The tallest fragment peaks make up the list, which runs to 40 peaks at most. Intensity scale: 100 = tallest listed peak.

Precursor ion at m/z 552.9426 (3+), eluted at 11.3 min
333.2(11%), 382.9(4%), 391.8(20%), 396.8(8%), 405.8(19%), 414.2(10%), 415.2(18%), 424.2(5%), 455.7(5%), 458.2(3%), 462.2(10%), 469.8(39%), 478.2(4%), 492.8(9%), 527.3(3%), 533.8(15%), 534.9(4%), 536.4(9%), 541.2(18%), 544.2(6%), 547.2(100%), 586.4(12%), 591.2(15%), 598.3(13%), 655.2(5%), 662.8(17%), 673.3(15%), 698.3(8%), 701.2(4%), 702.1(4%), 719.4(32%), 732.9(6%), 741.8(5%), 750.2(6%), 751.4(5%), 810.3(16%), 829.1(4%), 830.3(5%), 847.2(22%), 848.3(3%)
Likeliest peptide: [TMT6plex]-EVQSHQQEEASR (very strong)
Modifications: a TMT 6/10/11-plex tag on the N-terminus; Chemical formula: C64[13C]4H110N21[15N]O26; Theoretical neutral mass: 1655.8066 Da; Mass error: -0.4 ppm; Share of listed intensity explained: 77%; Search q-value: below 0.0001; Neutral mass: 1655.806 Da; Stretches of unproven order: E1-V2
Annotated peaks: y3+ (333.2), y4+ (462.2), y5+ (591.2), y6+ (719.4), y7+ (847.2), y7++ (424.2), y8++ (492.8), y9++ (536.4), b2+ (458.2), b3+ (586.4), b4+ (673.3), b5+ (810.3), b5++ (405.8), b6++ (469.8), b7++ (533.8), b8++ (598.3), b9++ (662.8), b10++ (698.3), b11++ (741.8), y7-H2O++ (415.2), p-H2O+++ (547.2), y7+ isotope (848.3)

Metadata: The specimen is from Mus musculus. Digestion protease: trypsin. Ions fragmented via CID. MS2 resolution: low (0.5 m/z tolerance).